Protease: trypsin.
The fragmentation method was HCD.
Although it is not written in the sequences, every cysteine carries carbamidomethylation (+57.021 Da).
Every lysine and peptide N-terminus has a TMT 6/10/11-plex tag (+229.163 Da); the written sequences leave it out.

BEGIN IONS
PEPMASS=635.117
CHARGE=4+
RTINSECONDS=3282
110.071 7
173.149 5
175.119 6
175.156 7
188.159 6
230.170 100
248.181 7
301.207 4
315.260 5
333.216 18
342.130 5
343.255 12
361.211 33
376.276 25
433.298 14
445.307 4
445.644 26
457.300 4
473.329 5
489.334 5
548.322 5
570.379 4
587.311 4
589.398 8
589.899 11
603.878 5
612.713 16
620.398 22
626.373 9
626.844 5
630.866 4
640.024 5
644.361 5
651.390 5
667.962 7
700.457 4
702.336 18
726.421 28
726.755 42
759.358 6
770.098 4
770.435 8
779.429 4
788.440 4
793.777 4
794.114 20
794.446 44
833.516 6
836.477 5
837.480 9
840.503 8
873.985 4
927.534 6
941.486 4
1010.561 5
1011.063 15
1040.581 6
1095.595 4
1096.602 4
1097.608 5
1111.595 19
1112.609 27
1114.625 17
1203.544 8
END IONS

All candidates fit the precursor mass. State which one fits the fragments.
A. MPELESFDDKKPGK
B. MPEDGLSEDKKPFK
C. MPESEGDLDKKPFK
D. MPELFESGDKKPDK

Final answer: B, MPEDGLSEDKKPFK.

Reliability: very high, 99%
Fragment annotation:
- cleaved tag, 230.170
- a1+, 333.216
- int(PED), 342.130
- b1+, 361.211
- y1+, 376.276
- y5+++, 445.644
- y4++, 489.334
- b3+, 587.311
- y10+++, 612.713
- y3+, 620.398
- precursor-NH3++++, 630.866
- b11+++, 640.024
- y5++, 667.962
- b4+, 702.336
- y13+++, 726.421
- y13+++ isotope, 726.755
- b5+, 759.358
- y8++, 833.516
- b9+, 1203.544